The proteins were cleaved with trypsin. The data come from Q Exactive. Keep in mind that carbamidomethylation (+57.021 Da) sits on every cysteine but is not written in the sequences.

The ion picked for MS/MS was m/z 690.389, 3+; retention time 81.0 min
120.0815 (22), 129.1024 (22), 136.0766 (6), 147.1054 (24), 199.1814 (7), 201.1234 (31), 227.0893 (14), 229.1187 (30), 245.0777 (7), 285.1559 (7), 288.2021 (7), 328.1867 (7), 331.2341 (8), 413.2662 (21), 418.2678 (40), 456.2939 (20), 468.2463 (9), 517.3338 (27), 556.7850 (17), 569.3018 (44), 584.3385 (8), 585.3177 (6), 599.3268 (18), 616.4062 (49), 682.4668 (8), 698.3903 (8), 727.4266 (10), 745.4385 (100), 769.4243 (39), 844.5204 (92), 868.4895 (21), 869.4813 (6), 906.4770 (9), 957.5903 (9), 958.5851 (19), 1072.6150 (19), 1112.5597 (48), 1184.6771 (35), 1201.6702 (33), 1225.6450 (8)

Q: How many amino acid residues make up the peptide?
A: 19 residues.

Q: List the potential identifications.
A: LKNEVNAVEDIVEVVSALK, probability 99%

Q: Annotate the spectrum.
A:
y7: 745.4385
y8: 844.5204
y6: 616.4062
b10: 1112.5597
y4: 418.2678
b7: 769.4243
y11: 1201.6702
y4-NH3²⁺: 201.1234
int. EV: 229.1187
y5: 517.3338
y1-H2O: 129.1024
b8: 868.4895
y10: 1072.6150
b10²⁺: 556.7850
y7-H2O: 727.4266
y9: 957.5903
b4-NH3: 468.2463
b6: 698.3903
b11: 1225.6450
y3: 331.2341
b5: 584.3385
int. ED: 245.0777
int. DIV: 328.1867
int. VNA: 285.1559

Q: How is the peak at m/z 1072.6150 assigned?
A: m/z 1072.6150, ion y10, the last 10 residues (DIVEVVSALK), charge 1+.